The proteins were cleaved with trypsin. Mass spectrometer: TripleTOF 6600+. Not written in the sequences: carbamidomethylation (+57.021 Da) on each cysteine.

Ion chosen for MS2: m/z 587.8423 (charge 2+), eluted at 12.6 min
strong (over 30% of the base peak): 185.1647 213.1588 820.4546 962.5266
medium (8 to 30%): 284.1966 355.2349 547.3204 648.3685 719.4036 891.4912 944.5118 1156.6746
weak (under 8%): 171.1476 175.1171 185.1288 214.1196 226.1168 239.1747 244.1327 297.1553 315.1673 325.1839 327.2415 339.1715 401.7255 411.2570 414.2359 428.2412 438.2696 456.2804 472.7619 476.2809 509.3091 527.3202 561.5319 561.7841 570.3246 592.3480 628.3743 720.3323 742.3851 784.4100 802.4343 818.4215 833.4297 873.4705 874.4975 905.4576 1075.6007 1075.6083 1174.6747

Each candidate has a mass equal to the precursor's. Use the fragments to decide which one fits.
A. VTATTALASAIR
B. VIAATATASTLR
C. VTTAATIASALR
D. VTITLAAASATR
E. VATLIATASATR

Answer: B
Matches among the b and y ions: 2 for A, 15 for B, 2 for C, 2 for D and 2 for E.

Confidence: 99%
Annotated peaks: 175.1171 [y1 +R], 476.2809 [y4 +STL], 547.3204 [y5 +A], 648.3685 [y6 +T], 719.4036 [y7 +A], 820.4546 [y8 +T], 891.4912 [y9 +A], 962.5266 [y10 +A], 1075.6083 [y11 +I], 213.1588 [b2 +VI], 284.1966 [b3 +A], 355.2349 [b4 +A], 456.2804 [b5 +T], 527.3202 [b6 +A], 628.3743 [b7 +T], 802.4343 [y8-H2O], 401.7255 [y8-H2O^2], 873.4705 [y9-H2O], 944.5118 [y10-H2O], 472.7619 [y10-H2O^2], 438.2696 [b5-H2O], 509.3091 [b6-H2O], 185.1647 [a2], 327.2415 [a4], 1174.6747 [precursor], 185.1288 [int. IA], 315.1673 [int. AATA]